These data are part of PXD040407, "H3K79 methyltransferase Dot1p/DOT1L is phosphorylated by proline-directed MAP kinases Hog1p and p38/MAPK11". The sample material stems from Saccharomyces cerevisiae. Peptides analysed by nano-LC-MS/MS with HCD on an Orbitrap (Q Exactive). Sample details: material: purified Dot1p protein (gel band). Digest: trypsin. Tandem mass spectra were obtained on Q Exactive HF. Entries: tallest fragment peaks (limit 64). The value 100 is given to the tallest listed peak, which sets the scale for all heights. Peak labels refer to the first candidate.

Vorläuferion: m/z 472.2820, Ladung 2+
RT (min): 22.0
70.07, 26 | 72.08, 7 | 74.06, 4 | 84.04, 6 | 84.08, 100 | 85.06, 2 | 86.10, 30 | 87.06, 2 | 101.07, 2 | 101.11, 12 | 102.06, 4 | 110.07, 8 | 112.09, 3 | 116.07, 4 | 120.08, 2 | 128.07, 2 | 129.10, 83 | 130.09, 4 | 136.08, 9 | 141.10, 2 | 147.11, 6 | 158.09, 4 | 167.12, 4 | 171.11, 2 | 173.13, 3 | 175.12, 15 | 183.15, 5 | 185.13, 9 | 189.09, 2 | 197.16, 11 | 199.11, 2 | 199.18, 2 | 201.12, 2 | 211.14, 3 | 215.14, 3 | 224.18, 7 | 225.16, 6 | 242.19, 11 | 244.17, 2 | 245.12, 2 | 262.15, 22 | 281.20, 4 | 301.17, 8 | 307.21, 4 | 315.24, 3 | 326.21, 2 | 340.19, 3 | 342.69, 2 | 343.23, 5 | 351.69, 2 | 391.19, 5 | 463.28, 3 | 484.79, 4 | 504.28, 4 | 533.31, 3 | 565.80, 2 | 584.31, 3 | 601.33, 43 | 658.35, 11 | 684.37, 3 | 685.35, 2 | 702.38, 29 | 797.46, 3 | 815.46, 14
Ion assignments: 70.07 immonium P; 74.06 immonium T; 84.04 immonium E-H2O; 84.08 immonium K-NH3; 86.10 immonium L/I; 101.11 a1; 102.06 immonium E; 112.09 immonium R-NH3; 158.09 y1-NH3; 171.11 TP-CO internal; 175.12 y1; 183.15 PI-CO internal; 199.11 TP internal; 211.14 PI internal; 215.14 LT internal; 224.18 b2-H2O; 225.16 b2-NH3; 242.19 b2; 245.12 y2-NH3; 262.15 y2; 301.17 y5²⁺; 315.24 a3; 326.21 b3-NH3; 340.19 PIE internal; 342.69 y6-H2O²⁺; 343.23 b3; 351.69 y6²⁺; 391.19 y3; 463.28 precursor-H2O²⁺; 504.28 y4; 601.33 y5; 684.37 y6-H2O; 685.35 y6-NH3; 702.38 y6; 797.46 y7-H2O; 815.46 y7
First choice: KLTPIESR
Est. probability: 99%
Monoisotopic mass: 942.5498 Da
Mass error: -0.4 ppm
Share of listed intensity explained: 67%
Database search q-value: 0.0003
Protein's organism: Saccharomyces cerevisiae